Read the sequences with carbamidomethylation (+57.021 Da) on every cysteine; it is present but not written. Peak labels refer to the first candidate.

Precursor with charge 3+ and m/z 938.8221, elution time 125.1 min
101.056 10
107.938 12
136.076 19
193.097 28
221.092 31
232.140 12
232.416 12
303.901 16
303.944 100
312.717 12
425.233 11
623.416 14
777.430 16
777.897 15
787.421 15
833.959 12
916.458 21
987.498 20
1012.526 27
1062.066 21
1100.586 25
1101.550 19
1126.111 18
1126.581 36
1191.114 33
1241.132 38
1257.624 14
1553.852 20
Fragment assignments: 136.076 imm Y, 193.097 a2, 221.092 b2, 232.140 y2, 777.430 y14++, 787.421 y7, 833.959 y15++, 916.458 y8, 987.498 y9, 1012.526 y18++, 1062.066 y19++, 1100.586 y10, 1126.111 y20++, 1126.581 b20-H2O++, 1241.132 y22++, 1553.852 y14
Proposed sequence: GYLTEQVNQDLPKEVLAELEALEGR
Confidence: 99%
Calculated mass: 2813.4447 Da; Error: -0.1 ppm; Explained intensity: 57%; Cleavages seen: 12 of 24; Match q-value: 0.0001; From protein: Phosphoenolpyruvate carboxykinase [GTP], mitochondrial (Pck2, Q8BH04); Position in protein: 612-636; Neutral mass: 2813.444 Da; Order taken from the database: G1-Y2, T4-E5, N8-D10, P12-V15, L19-E23, G24-R25

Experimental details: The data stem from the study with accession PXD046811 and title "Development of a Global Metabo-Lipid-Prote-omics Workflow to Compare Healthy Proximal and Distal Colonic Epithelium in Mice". The sample comes from Mus musculus. Recorded for this sample: genotype: wild type; health: healthy. The digest was prepared with trypsin. Spectra were acquired by HCD fragmentation; the instrument was Q Exactive HF-X.